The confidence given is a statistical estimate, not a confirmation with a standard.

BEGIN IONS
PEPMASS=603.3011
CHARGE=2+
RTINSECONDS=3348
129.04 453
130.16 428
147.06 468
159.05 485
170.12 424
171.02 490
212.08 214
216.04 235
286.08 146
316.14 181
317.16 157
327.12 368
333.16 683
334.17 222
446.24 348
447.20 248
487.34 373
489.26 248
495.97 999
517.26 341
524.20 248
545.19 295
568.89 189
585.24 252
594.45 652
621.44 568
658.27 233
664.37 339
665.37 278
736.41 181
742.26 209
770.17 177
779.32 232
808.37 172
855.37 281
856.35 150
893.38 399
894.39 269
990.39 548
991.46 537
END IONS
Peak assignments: 129.04 [y1-H2O+]; 147.06 [y1+]; 159.05 [immonium W]; 216.04 [b2+]; 316.14 [y2-NH3+]; 333.16 [y2+]; 446.24 [y3+]; 495.97 [y8++]; 517.26 [y4+]; 524.20 [b5-H2O+]; 594.45 [prec-H2O++]; 664.37 [y5+]; 742.26 [b7-H2O+]; 779.32 [y6+]; 855.37 [b8-H2O+]; 893.38 [y7+]; 894.39 [y7+ isotope]; 990.39 [y8+]
Rank 1: QSPNDFALWK
Match probability: 99%
Modifications: none
Share of listed intensity explained: 54%
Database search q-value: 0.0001
Observed mass: 1204.588 Da
Stretches of unproven order: Q1-S2

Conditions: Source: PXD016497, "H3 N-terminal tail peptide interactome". Sample origin: Xenopus laevis. Sample details: material: egg extract; extract: biotinylated H3.3 N-terminal tail peptide pull-down, streptavidin beads. The protease here was trypsin. Instrument: Orbitrap Fusion; fragmentation: HCD. The fragment scans are low resolution (about ±0.5 m/z).